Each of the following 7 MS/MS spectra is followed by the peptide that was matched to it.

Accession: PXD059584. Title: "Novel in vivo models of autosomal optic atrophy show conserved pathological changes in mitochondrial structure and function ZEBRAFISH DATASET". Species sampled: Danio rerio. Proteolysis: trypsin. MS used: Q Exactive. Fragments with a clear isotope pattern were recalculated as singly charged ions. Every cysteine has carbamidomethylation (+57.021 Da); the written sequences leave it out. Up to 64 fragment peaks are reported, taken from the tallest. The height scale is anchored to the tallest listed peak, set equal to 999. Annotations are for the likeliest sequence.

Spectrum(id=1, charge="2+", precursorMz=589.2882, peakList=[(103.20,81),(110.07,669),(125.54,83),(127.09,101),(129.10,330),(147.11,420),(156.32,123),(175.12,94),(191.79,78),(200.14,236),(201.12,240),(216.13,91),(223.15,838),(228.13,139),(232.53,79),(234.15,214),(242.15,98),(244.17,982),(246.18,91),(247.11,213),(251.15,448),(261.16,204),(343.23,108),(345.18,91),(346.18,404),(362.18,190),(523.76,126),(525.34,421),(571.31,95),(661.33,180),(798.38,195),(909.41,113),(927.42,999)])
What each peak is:
- 175.12: y1+ +R
- 661.33: y6+
- 798.38: y7+ +H
- 927.42: y8+ +E
- 251.15: b2+ +HI
- 909.41: y8-H2O+
- 362.18: b3-H2O+
- 223.15: a2+
- 110.07: imm H
Best match: HIEHDVNTGR, 90%
Matched intensity: 42%
Species: Danio rerio

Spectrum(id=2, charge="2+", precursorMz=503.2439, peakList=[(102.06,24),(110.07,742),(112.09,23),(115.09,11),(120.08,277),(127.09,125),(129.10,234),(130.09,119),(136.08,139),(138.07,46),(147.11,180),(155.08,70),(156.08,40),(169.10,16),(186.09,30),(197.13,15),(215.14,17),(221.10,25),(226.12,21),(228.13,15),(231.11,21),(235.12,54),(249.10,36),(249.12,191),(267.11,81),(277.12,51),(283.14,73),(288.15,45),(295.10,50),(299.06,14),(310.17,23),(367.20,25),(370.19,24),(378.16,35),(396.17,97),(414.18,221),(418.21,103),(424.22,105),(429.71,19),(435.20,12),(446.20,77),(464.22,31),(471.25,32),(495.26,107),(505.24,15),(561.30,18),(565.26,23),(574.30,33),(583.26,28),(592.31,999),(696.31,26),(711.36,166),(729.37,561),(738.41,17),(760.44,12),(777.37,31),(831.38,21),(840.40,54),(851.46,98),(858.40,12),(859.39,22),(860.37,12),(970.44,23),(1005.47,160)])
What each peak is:
- 147.11: y1+ +K
- 310.17: y2+ +Y
- 367.20: y3+ +G
- 424.22: y4+ +G
- 495.26: y5+ +A
- 592.31: y6+ +P
- 729.37: y7+ +H
- 429.71: y8++ +E
- 277.12: b2+ +FE
- 414.18: b3+ +H
- 696.31: b7+
- 129.10: y1-H2O+
- 130.09: y1-NH3+
- 288.15: y6-NH3++
- 840.40: y8-H2O+
- 396.17: b3-H2O+
- 249.12: a2+
- 1005.47: precursor+
- 169.10: PA internal
- 226.12: PAG internal
- 235.12: HP internal
- 249.10: EH-H2O internal
- 267.11: EH internal
- 283.14: PAGG internal
- 435.20: EHPA internal
- 446.20: PAGGY internal
- 102.06: imm E
- 110.07: imm H
- 120.08: imm F
- 136.08: imm Y
Best match: FEHPAGGYK, 99%
Matched intensity: 79%
Species: Danio rerio

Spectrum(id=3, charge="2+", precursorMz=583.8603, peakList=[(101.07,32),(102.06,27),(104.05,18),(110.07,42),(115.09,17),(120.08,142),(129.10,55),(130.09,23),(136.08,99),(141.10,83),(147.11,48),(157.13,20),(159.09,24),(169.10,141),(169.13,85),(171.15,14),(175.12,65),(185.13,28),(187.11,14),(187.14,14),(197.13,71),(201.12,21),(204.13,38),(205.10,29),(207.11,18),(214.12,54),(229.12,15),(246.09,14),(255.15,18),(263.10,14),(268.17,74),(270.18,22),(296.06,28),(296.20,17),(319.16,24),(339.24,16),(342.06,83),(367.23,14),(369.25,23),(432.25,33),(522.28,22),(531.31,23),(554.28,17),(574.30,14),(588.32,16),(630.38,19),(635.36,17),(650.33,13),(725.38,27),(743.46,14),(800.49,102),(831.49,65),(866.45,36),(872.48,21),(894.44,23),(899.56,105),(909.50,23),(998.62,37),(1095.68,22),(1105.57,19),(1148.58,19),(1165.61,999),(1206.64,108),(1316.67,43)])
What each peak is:
- 147.11: y1+ +K
- 204.13: y2+ +G
- 319.16: y3+ +D
- 432.25: y4+ +L
- 531.31: y5+ +V
- 630.38: y6+ +V
- 743.46: y7+ +L
- 800.49: y8+ +G
- 899.56: y9+ +V
- 998.62: y10+ +V
- 1095.68: y11+ +P
- 169.10: b2+ +AP
- 268.17: b3+ +V
- 367.23: b4+ +V
- 129.10: y1-H2O+
- 130.09: y1-NH3+
- 187.11: y2-NH3+
- 141.10: a2+
- 339.24: a4+
- 270.18: VGL internal
- 296.20: PVV internal
- 369.25: VVGL internal
Best match: APVVGLVVLDGK, 99%
Matched intensity: 28%
Species: Danio rerio

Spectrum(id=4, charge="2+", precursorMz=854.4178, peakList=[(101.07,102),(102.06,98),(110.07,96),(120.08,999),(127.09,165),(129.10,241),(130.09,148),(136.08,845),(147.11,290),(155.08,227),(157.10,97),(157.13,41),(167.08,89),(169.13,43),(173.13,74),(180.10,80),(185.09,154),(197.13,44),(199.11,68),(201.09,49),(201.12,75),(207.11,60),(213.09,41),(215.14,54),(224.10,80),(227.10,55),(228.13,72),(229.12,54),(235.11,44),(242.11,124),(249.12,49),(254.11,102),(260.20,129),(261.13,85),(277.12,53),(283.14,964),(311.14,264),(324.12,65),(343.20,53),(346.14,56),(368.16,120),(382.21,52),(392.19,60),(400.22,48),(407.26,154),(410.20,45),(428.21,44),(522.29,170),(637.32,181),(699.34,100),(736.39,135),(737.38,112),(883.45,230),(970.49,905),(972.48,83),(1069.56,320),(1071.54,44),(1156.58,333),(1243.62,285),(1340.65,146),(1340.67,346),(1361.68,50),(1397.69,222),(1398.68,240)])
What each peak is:
- 147.11: y1+ +K
- 260.20: y2+ +L
- 407.26: y3+ +F
- 522.29: y4+ +D
- 637.32: y5+ +D
- 736.39: y6+ +V
- 883.45: y7+ +F
- 970.49: y8+ +S
- 1069.56: y9+ +V
- 1156.58: y10+ +S
- 1243.62: y11+ +S
- 1340.67: y12+ +P
- 1397.69: y13+ +G
- 311.14: b2+ +FY
- 368.16: b3+ +G
- 129.10: y1-H2O+
- 130.09: y1-NH3+
- 283.14: a2+
- 127.09: GP-CO internal
- 155.08: GP internal
- 157.10: PS-CO internal
- 167.08: PS-H2O internal
- 185.09: PS internal
- 207.11: SF-CO internal
- 224.10: GPS-H2O internal
- 235.11: SF internal
- 242.11: GPS internal
- 120.08: imm F
- 136.08: imm Y
Best match: FYGPSSVSFVDDFLK, 99%
Matched intensity: 77%
Species: Danio rerio

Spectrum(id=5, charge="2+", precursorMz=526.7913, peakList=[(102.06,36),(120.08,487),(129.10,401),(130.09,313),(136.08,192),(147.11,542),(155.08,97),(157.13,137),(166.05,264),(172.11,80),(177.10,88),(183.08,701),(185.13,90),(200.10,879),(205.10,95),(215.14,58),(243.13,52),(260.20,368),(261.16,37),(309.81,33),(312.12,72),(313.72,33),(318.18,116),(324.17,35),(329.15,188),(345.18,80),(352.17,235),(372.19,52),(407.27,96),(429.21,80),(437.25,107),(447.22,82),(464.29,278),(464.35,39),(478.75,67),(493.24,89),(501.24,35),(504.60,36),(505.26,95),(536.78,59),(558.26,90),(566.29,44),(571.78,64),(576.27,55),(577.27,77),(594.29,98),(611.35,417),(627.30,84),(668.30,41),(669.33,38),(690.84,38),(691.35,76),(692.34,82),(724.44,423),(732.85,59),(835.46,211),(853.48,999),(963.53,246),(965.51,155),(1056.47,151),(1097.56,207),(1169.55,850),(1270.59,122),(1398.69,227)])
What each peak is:
- 147.11: y1+ +K
- 260.20: y2+ +I
- 407.27: y3+ +F
- 464.29: y4+ +G
- 611.35: y5+ +F
- 724.44: y6+ +L
- 853.48: y7+ +E
- 200.10: b2+ +AQ
- 329.15: b3+ +E
- 129.10: y1-H2O+
- 130.09: y1-NH3+
- 835.46: y7-H2O+
- 963.53: y8-H2O+
- 183.08: b2-NH3+
- 312.12: b3-NH3+
- 172.11: a2+
- 177.10: FG-CO internal
- 205.10: FG internal
- 215.14: EL-CO internal
- 243.13: EL internal
- 261.16: LF internal
- 318.18: LFG internal
- 352.17: FGF internal
- 447.22: ELFG internal
- 102.06: imm E
- 120.08: imm F
Best match: AQELFGFIK, 99%
Matched intensity: 64%
Species: Danio rerio

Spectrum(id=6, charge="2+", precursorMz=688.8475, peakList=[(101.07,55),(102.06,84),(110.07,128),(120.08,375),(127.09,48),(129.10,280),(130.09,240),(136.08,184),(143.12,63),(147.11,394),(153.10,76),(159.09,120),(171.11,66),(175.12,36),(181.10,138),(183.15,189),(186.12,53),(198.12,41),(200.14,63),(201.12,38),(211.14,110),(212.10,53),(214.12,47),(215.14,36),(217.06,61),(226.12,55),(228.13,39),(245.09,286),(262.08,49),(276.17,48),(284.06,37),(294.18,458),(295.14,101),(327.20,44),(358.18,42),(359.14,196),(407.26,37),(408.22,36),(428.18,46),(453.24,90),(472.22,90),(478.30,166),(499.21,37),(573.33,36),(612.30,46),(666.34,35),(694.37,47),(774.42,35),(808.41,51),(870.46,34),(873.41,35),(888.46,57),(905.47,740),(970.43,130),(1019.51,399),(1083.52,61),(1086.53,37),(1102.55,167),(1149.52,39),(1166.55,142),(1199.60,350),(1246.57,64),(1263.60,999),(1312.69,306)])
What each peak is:
- 147.11: y1+ +K
- 294.18: y2+ +F
- 407.26: y3+ +L
- 478.30: y4+ +A
- 694.37: y6+ +TD
- 808.41: y7+ +N
- 905.47: y8+ +P
- 453.24: y8++
- 1019.51: y9+ +N
- 1166.55: y10+ +M[Oxidation]
- 1263.60: y11+ +P
- 211.14: b2+ +LP
- 358.18: b3+ +M[Oxidation]
- 472.22: b4+ +N
- 970.43: b9+
- 1083.52: b10+ +L
- 129.10: y1-H2O+
- 130.09: y1-NH3+
- 276.17: y2-H2O+
- 1102.55: y10-CH4SO+
- 1149.52: y10-NH3+
- 1199.60: y11-CH4SO+
- 1246.57: y11-NH3+
- 408.22: b4-CH4SO+
- 183.15: a2+
- 212.10: NP internal
- 245.09: PM[Oxidation] internal
- 262.08: M[Oxidation]N internal
- 359.14: PM[Oxidation]N internal
- 428.18: PNTD internal
- 499.21: PNTDA internal
- 612.30: PNTDAL internal
- 120.08: imm F
Best match: LPM[Oxidation]NPNTDALFK, 99%
Matched intensity: 75%
Species: Danio rerio

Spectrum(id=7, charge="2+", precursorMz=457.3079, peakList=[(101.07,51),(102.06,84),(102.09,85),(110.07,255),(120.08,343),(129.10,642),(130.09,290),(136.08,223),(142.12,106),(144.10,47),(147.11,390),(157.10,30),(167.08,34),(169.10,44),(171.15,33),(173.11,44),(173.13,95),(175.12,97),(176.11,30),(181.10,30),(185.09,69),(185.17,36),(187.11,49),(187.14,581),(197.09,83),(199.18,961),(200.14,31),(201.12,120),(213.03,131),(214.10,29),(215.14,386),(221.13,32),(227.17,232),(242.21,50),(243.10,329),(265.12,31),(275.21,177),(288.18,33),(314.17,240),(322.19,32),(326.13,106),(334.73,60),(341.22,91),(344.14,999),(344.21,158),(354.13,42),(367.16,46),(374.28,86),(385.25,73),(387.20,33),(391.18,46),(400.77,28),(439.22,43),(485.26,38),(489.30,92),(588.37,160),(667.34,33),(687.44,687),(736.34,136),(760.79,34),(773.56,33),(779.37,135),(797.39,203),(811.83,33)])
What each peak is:
- 147.11: y1+ +K
- 275.21: y2+ +K
- 374.28: y3+ +V
- 489.30: y4+ +D
- 588.37: y5+ +V
- 687.44: y6+ +V
- 400.77: y7++ +I
- 227.17: b2+ +LI
- 129.10: y1-H2O+
- 130.09: y1-NH3+
- 199.18: a2+
- 314.17: VVD internal
Best match: LIVVDVKK, 99%
Matched intensity: 40%
Species: Danio rerio